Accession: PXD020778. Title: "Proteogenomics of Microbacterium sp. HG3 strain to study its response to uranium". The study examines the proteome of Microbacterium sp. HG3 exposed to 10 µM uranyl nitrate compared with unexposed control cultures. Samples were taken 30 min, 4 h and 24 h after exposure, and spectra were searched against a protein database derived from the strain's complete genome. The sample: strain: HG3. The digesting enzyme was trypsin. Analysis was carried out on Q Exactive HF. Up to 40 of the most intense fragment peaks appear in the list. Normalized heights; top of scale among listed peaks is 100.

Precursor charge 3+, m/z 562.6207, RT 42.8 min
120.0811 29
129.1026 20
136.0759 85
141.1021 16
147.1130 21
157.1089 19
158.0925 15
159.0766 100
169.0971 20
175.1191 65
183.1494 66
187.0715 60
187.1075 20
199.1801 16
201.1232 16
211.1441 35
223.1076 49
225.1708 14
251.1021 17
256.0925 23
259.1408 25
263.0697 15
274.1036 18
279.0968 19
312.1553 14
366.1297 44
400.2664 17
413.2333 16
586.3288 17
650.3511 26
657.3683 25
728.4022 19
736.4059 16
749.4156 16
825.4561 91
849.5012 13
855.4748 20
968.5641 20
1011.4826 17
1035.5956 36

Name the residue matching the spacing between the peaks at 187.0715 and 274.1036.
The interval measures 87.0321 and matches serine (S), residue mass 87.0320.

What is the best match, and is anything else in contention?
DASYDVPLPAAGEPKR
How sure: 99%
Not ruled out: none close

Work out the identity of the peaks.
136.0759 is Y immonium | 141.1021 is internal PA-CO | 157.1089 is y1-H2O | 158.0925 is y1-NH3 | 159.0766 is a2 | 169.0971 is internal PA | 175.1191 is y1 | 183.1494 is internal PL-CO | 187.0715 is b2 | 211.1441 is internal PL | 223.1076 is internal SY-CO | 251.1021 is internal SY | 256.0925 is b3-H2O | 274.1036 is b3 | 279.0968 is internal YD | 312.1553 is internal DVP | 366.1297 is internal SYD | 400.2664 is y3 | 413.2333 is y8(2+) | 586.3288 is y5 | 657.3683 is y6 | 728.4022 is y7 | 825.4561 is y8 | 1011.4826 is b10-H2O | 1035.5956 is y10